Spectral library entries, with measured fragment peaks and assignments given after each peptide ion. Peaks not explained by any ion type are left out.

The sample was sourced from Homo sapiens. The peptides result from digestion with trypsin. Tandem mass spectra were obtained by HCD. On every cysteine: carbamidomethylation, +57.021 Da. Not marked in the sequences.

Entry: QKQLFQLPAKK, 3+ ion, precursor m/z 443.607
BEGIN PEAKS
120.081 = 75% b2-H2O++
129.102 = 100% y1-H2O
130.086 = 11% y1-NH3
147.113 = 14% y1
169.097 = 16% PA internal
200.139 = 20% AK internal
222.152 = 30% y4++
239.149 = 7% b2-H2O
240.134 = 13% b2-NH3
257.196 = 14% y2-H2O
275.208 = 46% y2
276.134 = 15% FQ internal
297.192 = 71% PAK internal
334.212 = 7% y6-NH3++
346.245 = 23% y3
368.192 = 10% b3-NH3
378.709 = 9% b6-NH3++
389.217 = 9% QLF internal
425.285 = 18% y4-H2O
437.604 = 13% p-H2O+++
437.935 = 20% p-NH3+++
480.292 = 7% b4-H2O
481.279 = 27% b4-NH3
498.304 = 6% b4
556.382 = 46% y5
627.362 = 8% b5-H2O
628.346 = 23% b5-NH3
645.371 = 16% b5
667.414 = 21% y6-NH3
684.441 = 19% y6
755.420 = 13% b6-H2O
756.408 = 24% b6-NH3
773.432 = 8% b6
831.509 = 8% y7
END PEAKS
How sure: confident

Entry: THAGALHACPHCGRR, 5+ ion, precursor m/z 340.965
BEGIN PEAKS
110.072 = 100% immonium H
112.087 = 18% immonium R-NH3
175.119 = 18% y1
181.109 = 6% HA-CO internal
204.080 = 6% AC-CO internal
209.104 = 13% HA internal
221.104 = 6% b2-H2O
232.075 = 5% AC internal
239.114 = 22% b2
274.640 = 14% y4++
320.756 = 36% y14^5
320.956 = 38% y14^5 13C
321.157 = 12% y14^5 13C2
321.356 = 6% y14^5 13C3
337.163 = 12% HAGA internal
343.170 = 13% y5++
367.173 = 6% b4
383.183 = 6% y6-NH3++
384.176 = 68% y9+++
391.696 = 50% y6++
420.199 = 6% b5-H2O
421.870 = 9% y10+++
438.211 = 18% b5
445.549 = 7% y11+++
464.557 = 40% y12+++
471.712 = 17% y7++
507.231 = 52% y8++
575.760 = 25% y9++
632.302 = 5% y10++
END PEAKS
How sure: confident

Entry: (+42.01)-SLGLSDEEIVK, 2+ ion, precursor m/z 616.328
BEGIN PEAKS
129.103 = 23% y1-H2O
130.087 = 9% y1-NH3
143.119 = 9% LG-CO internal
147.113 = 12% y1
171.114 = 4% LG internal
173.130 = 3% LS-CO internal
185.165 = 14% IV-CO internal
201.124 = 11% LS internal
213.161 = 7% IV internal
215.140 = 38% a2
225.124 = 37% b2-H2O
243.135 = 7% b2
246.182 = 7% y2
282.146 = 39% b3-H2O
300.157 = 9% b3
395.232 = 3% b4-H2O
461.155 = 7% SDEE internal
488.313 = 7% y4
732.376 = 12% y6
819.413 = 58% y7
932.497 = 8% y8
989.519 = 100% y9
END PEAKS
How sure: confident

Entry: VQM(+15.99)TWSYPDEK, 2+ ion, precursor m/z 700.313
BEGIN PEAKS
129.102 = 31% y1-H2O
130.086 = 11% y1-NH3
136.075 = 9% immonium Y
147.113 = 32% y1
159.091 = 6% immonium W
200.139 = 7% a2
211.108 = 18% b2-NH3
228.134 = 54% b2
249.091 = 8% M(+15.99)T internal
258.144 = 9% y2-H2O
276.101 = 6% QM(+15.99) internal
276.156 = 22% y2
342.130 = 9% PDE internal
375.169 = 15% b3
391.186 = 6% y3
470.230 = 7% y4-H2O
488.235 = 100% y4
641.774 = 33% y10-H2O++
651.292 = 22% y5
738.328 = 38% y6
924.408 = 31% y7
1025.453 = 28% y8
1108.489 = 21% y9-CH4SO
END PEAKS
How sure: confident